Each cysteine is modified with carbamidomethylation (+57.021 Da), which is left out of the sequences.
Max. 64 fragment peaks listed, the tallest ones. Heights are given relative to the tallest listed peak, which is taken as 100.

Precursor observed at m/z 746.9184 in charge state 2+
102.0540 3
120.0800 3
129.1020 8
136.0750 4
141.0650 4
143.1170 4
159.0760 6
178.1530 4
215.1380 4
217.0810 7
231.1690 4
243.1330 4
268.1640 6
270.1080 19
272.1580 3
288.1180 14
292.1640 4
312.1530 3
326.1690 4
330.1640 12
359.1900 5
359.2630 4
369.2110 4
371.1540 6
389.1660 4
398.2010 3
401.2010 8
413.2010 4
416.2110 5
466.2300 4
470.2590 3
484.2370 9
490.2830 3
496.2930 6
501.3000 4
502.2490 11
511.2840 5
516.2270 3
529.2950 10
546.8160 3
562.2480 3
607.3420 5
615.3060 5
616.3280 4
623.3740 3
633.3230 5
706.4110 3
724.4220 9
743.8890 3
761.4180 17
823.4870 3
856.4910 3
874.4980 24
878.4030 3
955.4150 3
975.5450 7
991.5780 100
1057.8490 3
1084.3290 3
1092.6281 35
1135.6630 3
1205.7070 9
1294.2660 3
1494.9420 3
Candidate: ASELTPAVTTYKLV [0.99]
Elemental formula: C68H113N15O22
Calculated mass: 1491.8185 Da
Precursor mass error: +2.5 ppm
Cleavages seen: 9 of 13
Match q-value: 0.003
Source protein: Immunoglobulin G-binding protein G (spg, P06654)
Precursor neutral mass: 1491.822 Da
Residues whose order the peaks leave open: A1-S2, P6-A7, T10-Y11, L13-V14
Ion assignments:
m/z 991.5780: y9
m/z 1092.6281: y10
m/z 270.1080: b3-H2O
m/z 288.1180: b3
m/z 330.1640: int SEL
m/z 502.2490: b5
m/z 724.4220: y6
m/z 484.2370: b5-H2O
m/z 1205.7070: y11
m/z 401.2010: b4
m/z 217.0810: int SE
m/z 496.2930: y9++
m/z 159.0760: b2
m/z 268.1640: int PAV
m/z 633.3230: int PAVTTY
m/z 369.2110: int TPAV
m/z 243.1330: int EL
m/z 141.0650: b2-H2O
m/z 231.1690: y2
m/z 359.2630: y3
m/z 136.0750: immonium Y
m/z 292.1640: int YK
m/z 215.1380: int LT
m/z 272.1580: int AVT
m/z 623.3740: y5
m/z 823.4870: y7
m/z 312.1530: int SEL-H2O
m/z 706.4110: y6-H2O
m/z 102.0540: immonium E
m/z 470.2590: int PAVTT
m/z 546.8160: y10++

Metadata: The peptides under study were measured in the absence of a protease digestion step. The measurements were made on Orbitrap Fusion Lumos.